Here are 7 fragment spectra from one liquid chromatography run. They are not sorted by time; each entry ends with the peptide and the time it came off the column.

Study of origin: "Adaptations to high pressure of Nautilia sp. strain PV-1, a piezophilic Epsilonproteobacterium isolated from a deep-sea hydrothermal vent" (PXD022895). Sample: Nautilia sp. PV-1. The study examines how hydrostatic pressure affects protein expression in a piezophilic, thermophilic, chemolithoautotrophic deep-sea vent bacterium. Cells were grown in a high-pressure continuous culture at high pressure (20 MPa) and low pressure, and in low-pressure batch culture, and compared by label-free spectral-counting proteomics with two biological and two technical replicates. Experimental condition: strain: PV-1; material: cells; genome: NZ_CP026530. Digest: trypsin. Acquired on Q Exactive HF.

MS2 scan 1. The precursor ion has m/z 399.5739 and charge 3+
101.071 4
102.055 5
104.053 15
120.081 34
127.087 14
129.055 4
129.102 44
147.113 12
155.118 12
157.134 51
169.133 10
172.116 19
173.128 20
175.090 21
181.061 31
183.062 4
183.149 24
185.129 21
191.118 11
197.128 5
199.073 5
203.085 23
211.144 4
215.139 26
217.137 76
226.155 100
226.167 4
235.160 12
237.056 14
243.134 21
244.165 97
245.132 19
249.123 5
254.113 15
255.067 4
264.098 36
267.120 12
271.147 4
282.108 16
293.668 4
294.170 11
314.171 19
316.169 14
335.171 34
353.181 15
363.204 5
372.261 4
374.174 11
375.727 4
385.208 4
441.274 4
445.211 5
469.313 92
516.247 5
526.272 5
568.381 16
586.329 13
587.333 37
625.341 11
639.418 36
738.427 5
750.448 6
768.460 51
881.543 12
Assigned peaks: 147.113 -> y1 +K, 244.165 -> y2 +P, 372.261 -> y3 +K, 469.313 -> y4 +P, 235.160 -> y4 2+, 568.381 -> y5 +V, 639.418 -> y6 +A, 768.460 -> y7 +E, 881.543 -> y8 +I, 441.274 -> y8 2+, 185.129 -> b2 +LA, 316.169 -> b3 +M, 129.102 -> y1-H2O, 226.155 -> y2-H2O, 750.448 -> y7-H2O, 375.727 -> y7-H2O 2+, 157.134 -> a2, 314.171 -> int(IEA), 374.174 -> int(MIE), 445.211 -> int(AMIE), 102.055 -> imm E, 104.053 -> imm M
Top candidate: LAMIEAVPKPK (prob. 0.99)
Elution time: 79.3 minutes

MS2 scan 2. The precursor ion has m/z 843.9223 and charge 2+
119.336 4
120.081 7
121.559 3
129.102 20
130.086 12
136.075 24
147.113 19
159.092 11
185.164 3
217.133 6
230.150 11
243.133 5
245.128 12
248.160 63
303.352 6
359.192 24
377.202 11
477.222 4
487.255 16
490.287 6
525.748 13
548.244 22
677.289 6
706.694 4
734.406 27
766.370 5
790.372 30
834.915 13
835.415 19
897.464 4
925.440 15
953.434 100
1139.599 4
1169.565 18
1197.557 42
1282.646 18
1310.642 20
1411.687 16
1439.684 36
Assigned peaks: 147.113 -> y1 +K, 248.160 -> y2 +T, 377.202 -> y3 +E, 490.287 -> y4 +I, 734.406 -> y6 +PF, 897.464 -> y7 +Y, 1139.599 -> y9 +EL, 548.244 -> b4, 677.289 -> b5 +E, 790.372 -> b6 +L, 953.434 -> b7 +Y, 477.222 -> b7 2+, 525.748 -> b8 2+ +P, 1197.557 -> b9 +F, 1310.642 -> b10 +I, 1439.684 -> b11 +E, 129.102 -> y1-H2O, 130.086 -> y1-NH3, 230.150 -> y2-H2O, 359.192 -> y3-H2O, 925.440 -> a7, 1169.565 -> a9, 1282.646 -> a10, 1411.687 -> a11, 834.915 -> p-H2O 2+, 835.415 -> p-NH3 2+, 217.133 -> int(PF-CO), 243.133 -> int(EL), 245.128 -> int(PF), 487.255 -> int(PFIE), 120.081 -> imm F, 136.075 -> imm Y
Top candidate: RFEDELYPFIETK (prob. 0.99)
Elution time: 126.2 minutes

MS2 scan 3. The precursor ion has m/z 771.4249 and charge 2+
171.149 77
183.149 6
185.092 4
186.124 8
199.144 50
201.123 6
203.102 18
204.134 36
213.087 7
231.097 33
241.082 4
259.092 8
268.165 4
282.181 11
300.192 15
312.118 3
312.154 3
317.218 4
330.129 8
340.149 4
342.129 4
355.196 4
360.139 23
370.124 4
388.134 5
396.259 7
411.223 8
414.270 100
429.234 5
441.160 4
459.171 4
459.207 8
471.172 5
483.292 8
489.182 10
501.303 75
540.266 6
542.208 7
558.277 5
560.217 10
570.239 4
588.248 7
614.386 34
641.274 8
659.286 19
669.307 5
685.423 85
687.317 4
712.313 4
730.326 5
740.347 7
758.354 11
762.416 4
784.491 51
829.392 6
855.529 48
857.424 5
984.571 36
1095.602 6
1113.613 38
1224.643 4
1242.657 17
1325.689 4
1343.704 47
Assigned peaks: 204.134 -> y2 +GK, 317.218 -> y3 +I, 414.270 -> y4 +P, 501.303 -> y5 +S, 614.386 -> y6 +L, 685.423 -> y7 +A, 784.491 -> y8 +V, 855.529 -> y9 +A, 984.571 -> y10 +E, 1113.613 -> y11 +E, 1242.657 -> y12 +E, 1343.704 -> y13 +T, 199.144 -> b2 +VV, 300.192 -> b3 +T, 429.234 -> b4 +E, 558.277 -> b5 +E, 687.317 -> b6 +E, 758.354 -> b7 +A, 857.424 -> b8 +V, 186.124 -> y2-H2O, 396.259 -> y4-H2O, 483.292 -> y5-H2O, 1095.602 -> y11-H2O, 1224.643 -> y12-H2O, 1325.689 -> y13-H2O, 282.181 -> b3-H2O, 411.223 -> b4-H2O, 540.266 -> b5-H2O, 669.307 -> b6-H2O, 740.347 -> b7-H2O, 171.149 -> a2, 762.416 -> p-H2O 2+, 185.092 -> int(SP), 201.123 -> int(VT), 203.102 -> int(TE-CO), 213.087 -> int(TE-H2O), 231.097 -> int(TE), 241.082 -> int(EE-H2O), 259.092 -> int(EE), 268.165 -> int(PIG), 312.118 -> int(EEA-H2O), 330.129 -> int(EEA), 342.129 -> int(TEE-H2O), 355.196 -> int(SPIG), 360.139 -> int(TEE), 370.124 -> int(EEE-H2O), 388.134 -> int(EEE), 459.171 -> int(EEEA), 459.207 -> int(VTEE), 489.182 -> int(TEEE)
Top candidate: VVTEEEAVALSPIGK (prob. 0.99)
Elution time: 110.8 minutes

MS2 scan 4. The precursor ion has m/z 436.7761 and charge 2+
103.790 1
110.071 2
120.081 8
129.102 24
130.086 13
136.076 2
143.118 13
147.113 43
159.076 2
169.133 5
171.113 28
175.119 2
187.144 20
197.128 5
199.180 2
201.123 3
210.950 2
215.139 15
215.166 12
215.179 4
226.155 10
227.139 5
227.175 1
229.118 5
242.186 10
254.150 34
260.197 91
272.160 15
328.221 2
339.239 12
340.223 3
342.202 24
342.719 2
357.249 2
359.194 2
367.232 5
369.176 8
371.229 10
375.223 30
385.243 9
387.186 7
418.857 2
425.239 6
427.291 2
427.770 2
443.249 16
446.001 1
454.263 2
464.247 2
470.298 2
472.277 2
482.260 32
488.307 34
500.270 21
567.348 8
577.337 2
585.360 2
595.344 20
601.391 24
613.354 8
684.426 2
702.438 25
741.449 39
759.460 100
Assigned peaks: 147.113 -> y1 +K, 260.197 -> y2 +I, 375.223 -> y3 +D, 488.307 -> y4 +L, 601.391 -> y5 +L, 702.438 -> y6 +T, 759.460 -> y7 +G, 171.113 -> b2 +IG, 272.160 -> b3 +T, 385.243 -> b4 +L, 613.354 -> b6 +LD, 129.102 -> y1-H2O, 130.086 -> y1-NH3, 242.186 -> y2-H2O, 470.298 -> y4-H2O, 684.426 -> y6-H2O, 342.719 -> y6-H2O 2+, 741.449 -> y7-H2O, 371.229 -> y7-H2O 2+, 254.150 -> b3-H2O, 367.232 -> b4-H2O, 595.344 -> b6-H2O, 143.118 -> a2, 357.249 -> a4, 585.360 -> a6, 427.770 -> p-H2O 2+, 159.076 -> int(GT), 187.144 -> int(TL-CO), 197.128 -> int(TL-H2O), 199.180 -> int(LL-CO), 201.123 -> int(LD-CO), 215.139 -> int(TL), 227.175 -> int(LL), 229.118 -> int(LD), 328.221 -> int(TLL), 342.202 -> int(LLD), 443.249 -> int(TLLD)
Top candidate: IGTLLDIK (prob. 0.99)
Elution time: 104.9 minutes

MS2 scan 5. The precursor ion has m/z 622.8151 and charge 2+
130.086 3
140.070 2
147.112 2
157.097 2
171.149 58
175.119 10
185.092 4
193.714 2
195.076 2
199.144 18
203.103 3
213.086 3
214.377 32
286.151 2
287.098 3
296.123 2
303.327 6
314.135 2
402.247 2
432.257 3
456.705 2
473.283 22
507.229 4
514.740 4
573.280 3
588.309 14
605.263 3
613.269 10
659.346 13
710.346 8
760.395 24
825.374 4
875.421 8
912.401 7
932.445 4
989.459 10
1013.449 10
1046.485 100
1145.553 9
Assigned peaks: 175.119 -> y1 +R, 402.247 -> y3 +VQ, 473.283 -> y4 +A, 588.309 -> y5 +D, 659.346 -> y6 +A, 760.395 -> y7 +T, 875.421 -> y8 +D, 932.445 -> y9 +G, 989.459 -> y10 +G, 1046.485 -> y11 +G, 1145.553 -> y12 +V, 573.280 -> y12 2+, 199.144 -> b2 +VV, 286.151 -> y2-NH3, 514.740 -> y11-H2O 2+, 825.374 -> b10-H2O, 171.149 -> a2, 157.097 -> int(VG), 287.098 -> int(GGGD)
Top candidate: VVGGGDTADAVQR (prob. 0.99)
Elution time: 38.5 minutes

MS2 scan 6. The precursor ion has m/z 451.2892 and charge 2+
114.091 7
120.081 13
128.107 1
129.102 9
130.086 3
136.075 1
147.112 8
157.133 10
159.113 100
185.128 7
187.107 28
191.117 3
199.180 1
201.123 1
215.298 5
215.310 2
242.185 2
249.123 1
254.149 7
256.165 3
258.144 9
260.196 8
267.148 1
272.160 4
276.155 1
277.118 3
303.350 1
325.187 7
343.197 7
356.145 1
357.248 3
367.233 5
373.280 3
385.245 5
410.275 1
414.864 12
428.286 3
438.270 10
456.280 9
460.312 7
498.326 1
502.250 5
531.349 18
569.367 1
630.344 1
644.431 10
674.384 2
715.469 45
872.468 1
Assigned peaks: 147.112 -> y1 +K, 260.196 -> y2 +I, 373.280 -> y3 +L, 460.312 -> y4 +S, 531.349 -> y5 +A, 644.431 -> y6 +I, 715.469 -> y7 +A, 187.107 -> b2 +SV, 258.144 -> b3 +A, 129.102 -> y1-H2O, 130.086 -> y1-NH3, 242.185 -> y2-H2O, 159.113 -> a2, 157.133 -> int(AI-CO), 185.128 -> int(AI), 201.123 -> int(SL), 254.149 -> int(IAS-H2O), 256.165 -> int(AIA), 272.160 -> int(IAS), 343.197 -> int(AIAS), 385.245 -> int(IASL)
Top candidate: SVAIASLIK (prob. 0.99)
Elution time: 111.2 minutes

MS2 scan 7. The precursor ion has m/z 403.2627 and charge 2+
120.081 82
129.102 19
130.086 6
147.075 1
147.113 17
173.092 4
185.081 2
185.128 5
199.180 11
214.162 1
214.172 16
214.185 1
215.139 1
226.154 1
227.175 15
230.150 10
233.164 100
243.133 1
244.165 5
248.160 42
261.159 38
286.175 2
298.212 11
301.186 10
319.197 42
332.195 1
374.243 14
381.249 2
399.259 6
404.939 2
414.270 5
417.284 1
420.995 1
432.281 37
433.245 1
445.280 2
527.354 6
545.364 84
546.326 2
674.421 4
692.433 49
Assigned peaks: 147.113 -> y1 +K, 248.160 -> y2 +T, 319.197 -> y3 +A, 432.281 -> y4 +L, 545.364 -> y5 +L, 692.433 -> y6 +F, 261.159 -> b2 +LF, 374.243 -> b3 +L, 129.102 -> y1-H2O, 130.086 -> y1-NH3, 230.150 -> y2-H2O, 301.186 -> y3-H2O, 414.270 -> y4-H2O, 527.354 -> y5-H2O, 674.421 -> y6-H2O, 233.164 -> a2, 173.092 -> int(AT), 185.128 -> int(LA), 199.180 -> int(LL-CO), 227.175 -> int(LL), 286.175 -> int(LAT), 298.212 -> int(LLA), 399.259 -> int(LLAT), 445.280 -> int(FLLA), 120.081 -> imm F
Top candidate: LFLLATK (prob. 0.99)
Elution time: 112.0 minutes